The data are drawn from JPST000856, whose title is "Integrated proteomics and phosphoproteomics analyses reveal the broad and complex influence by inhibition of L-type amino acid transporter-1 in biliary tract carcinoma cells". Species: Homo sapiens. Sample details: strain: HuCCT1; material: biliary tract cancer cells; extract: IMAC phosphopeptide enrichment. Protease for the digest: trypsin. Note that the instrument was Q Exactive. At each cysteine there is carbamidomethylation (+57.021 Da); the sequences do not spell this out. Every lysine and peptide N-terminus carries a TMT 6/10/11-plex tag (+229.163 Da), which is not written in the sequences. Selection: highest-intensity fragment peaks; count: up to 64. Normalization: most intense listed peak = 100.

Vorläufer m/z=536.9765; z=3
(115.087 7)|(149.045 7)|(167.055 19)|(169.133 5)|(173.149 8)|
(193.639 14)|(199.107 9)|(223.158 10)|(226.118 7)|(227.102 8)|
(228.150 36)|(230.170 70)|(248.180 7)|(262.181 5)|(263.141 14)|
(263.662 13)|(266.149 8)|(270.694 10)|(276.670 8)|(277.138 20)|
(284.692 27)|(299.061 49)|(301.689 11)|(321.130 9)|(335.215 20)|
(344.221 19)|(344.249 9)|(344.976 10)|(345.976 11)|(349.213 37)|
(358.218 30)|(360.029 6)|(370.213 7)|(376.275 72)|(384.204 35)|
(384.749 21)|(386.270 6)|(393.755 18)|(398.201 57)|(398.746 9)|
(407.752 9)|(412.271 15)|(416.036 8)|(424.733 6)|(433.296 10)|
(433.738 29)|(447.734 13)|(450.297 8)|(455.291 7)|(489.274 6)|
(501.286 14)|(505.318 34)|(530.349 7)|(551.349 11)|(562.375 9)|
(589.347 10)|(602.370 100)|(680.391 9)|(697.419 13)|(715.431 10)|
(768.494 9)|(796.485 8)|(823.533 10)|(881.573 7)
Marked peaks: 376.275: y1 | 505.318: y2 | 602.370: y3 | 301.689: y3++ | 386.270: b1 | 193.639: b1++ | 277.138: b2++ | 398.201: b4++ | 447.734: b5++ | 455.291: b2-H3PO4 | 228.150: b2-H3PO4++ | 284.692: b3-H3PO4++ | 697.419: b4-H3PO4 | 349.213: b4-H3PO4++ | 796.485: b5-H3PO4 | 398.746: b5-H3PO4++ | 199.107: internal-PE-CO | 227.102: internal-PE | 230.170: whole tag
Call: RS(+79.97)LEVIPEK (confidence 0.99)
Calculated mass: 1607.9054 Da
Precursor error: +1.4 ppm
Organism: Homo sapiens
Precursor neutral mass: 1607.908 Da